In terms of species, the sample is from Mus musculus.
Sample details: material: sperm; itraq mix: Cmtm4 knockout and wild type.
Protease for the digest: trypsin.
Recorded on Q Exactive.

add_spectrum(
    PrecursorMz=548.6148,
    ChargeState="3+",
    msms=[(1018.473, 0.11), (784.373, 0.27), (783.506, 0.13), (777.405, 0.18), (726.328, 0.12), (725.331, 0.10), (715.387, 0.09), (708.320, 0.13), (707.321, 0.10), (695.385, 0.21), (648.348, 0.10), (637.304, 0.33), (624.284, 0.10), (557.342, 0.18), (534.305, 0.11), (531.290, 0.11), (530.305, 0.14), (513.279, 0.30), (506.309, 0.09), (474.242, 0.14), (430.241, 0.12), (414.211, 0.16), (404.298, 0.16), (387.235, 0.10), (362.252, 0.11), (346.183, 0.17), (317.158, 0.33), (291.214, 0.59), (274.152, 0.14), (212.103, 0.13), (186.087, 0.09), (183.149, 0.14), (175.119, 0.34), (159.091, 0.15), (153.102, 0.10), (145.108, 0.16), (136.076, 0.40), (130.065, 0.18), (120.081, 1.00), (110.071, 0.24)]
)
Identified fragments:
175.119	y1 +R
346.183	y3 +GN
474.242	y4 +Q
637.304	y5 +Y
784.373	y6 +F
1018.473	y8 +SF
317.158	b2 +[+144.1021]-GD
414.211	b3 +P
513.279	b4 +V
695.385	b6-H2O
186.087	int. QG
120.081	imm(F)
136.076	imm(Y)
145.108	cleaved tag
Sequence: [+144.1021]-GDPVLSFFYQGNR
Match confidence: 99%
Also possible: none close
Calculated mass: 1642.8225 Da; Precursor error: +0.0 ppm; Bonds covered: 9 of 12; Protein match: F-box/WD repeat-containing protein 10 (Fbxw10, Q5SUS0); Residues: 672-684; Species: Mus musculus; Precursor neutral mass: 1642.823 Da; Order not fixed by the main ion series: G1-D2, S6-F7, G11-N12